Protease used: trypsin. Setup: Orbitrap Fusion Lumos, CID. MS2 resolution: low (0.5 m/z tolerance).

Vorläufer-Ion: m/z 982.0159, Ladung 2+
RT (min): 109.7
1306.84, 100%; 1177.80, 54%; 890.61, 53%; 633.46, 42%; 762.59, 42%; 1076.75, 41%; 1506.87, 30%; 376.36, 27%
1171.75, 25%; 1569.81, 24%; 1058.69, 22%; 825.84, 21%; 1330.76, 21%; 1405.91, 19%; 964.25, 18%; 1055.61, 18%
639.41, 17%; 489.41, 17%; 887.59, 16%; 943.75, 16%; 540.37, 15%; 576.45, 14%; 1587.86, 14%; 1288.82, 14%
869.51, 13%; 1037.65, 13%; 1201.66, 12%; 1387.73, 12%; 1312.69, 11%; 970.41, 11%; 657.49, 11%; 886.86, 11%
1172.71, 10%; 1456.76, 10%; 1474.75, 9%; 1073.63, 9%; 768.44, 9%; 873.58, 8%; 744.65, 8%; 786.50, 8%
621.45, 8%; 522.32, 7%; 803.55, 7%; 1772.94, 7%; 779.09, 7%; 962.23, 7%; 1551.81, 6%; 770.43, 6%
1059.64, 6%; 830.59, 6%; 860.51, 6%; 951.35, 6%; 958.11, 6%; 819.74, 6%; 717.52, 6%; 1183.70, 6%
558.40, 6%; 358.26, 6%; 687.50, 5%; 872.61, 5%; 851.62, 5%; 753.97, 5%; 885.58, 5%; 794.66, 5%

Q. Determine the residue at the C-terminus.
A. K = lysine.

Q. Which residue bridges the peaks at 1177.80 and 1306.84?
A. Delta = 129.04; match: glutamate (E) (residue mass 129.04).

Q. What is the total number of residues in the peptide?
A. Residue count: 15.

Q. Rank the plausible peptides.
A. EEVVTVETWQEGSLK[TMT6plex]
Confidence in the match: 99%

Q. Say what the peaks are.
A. [(376.36, "y1"), (489.41, "y2"), (576.45, "y3"), (633.46, "y4"), (762.59, "y5"), (890.61, "y6"), (1076.75, "y7"), (1177.80, "y8"), (1306.84, "y9"), (1405.91, "y10"), (1506.87, "y11"), (753.97, "y11^2+"), (803.55, "y12^2+"), (358.26, "b3"), (558.40, "b5"), (657.49, "b6"), (786.50, "b7"), (887.59, "b8"), (1073.63, "b9"), (1201.66, "b10"), (1330.76, "b11"), (1387.73, "b12"), (1474.75, "b13"), (1587.86, "b14"), (744.65, "y5-H2O"), (872.61, "y6-H2O"), (873.58, "y6-NH3"), (1058.69, "y7-H2O"), (1288.82, "y9-H2O"), (540.37, "b5-H2O"), (639.41, "b6-H2O"), (768.44, "b7-H2O"), (869.51, "b8-H2O"), (1055.61, "b9-H2O"), (1183.70, "b10-H2O"), (1312.69, "b11-H2O"), (1456.76, "b13-H2O"), (1569.81, "b14-H2O")]

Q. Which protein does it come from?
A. Glutathione S-transferase P (GSTP1, P09211), residues 31 to 45.

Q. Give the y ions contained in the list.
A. y1, y2, y3, y4, y5, y6, y7, y8, y9, y10, y11 and y12.

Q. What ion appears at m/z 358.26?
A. The annotation at m/z 358.26 is b3, which stands for the first 3 residues (EEV), charge 1+.

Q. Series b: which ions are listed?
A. b3, b5, b6, b7, b8, b9, b10, b11, b12, b13 and b14.